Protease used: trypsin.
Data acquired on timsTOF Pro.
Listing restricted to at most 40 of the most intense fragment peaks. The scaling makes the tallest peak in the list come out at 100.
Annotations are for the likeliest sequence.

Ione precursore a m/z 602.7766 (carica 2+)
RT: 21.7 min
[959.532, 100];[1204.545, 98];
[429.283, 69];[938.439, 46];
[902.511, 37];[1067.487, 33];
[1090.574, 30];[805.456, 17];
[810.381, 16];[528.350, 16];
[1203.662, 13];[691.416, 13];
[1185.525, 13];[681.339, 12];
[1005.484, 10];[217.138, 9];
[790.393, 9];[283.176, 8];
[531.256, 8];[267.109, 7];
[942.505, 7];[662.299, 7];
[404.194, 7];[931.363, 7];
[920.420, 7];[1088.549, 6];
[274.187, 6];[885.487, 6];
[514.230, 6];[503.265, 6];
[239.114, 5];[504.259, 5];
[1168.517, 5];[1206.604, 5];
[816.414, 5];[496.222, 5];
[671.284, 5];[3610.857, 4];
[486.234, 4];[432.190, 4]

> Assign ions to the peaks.
274.187 y2+ +VR | 681.339 y5+ +FME | 810.381 y6+ +E | 938.439 y7+ +Q | 1067.487 y8+ +E | 267.109 b2+ +HE | 671.284 b5+ +QEF | 931.363 b7+ +ME | 239.114 a2+ | 1204.545 p+

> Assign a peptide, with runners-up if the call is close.
HEQEFMEVR
ID confidence: 0.99
Probable co-eluting peptide: IMGPNYVPGKK, charge 2, m/z 602.33; its peaks: 429.283 y4+ | 528.350 y5+ | 691.416 y6+ | 805.456 y7+ | 902.511 y8+ | 959.532 y9+ | 1090.574 y10+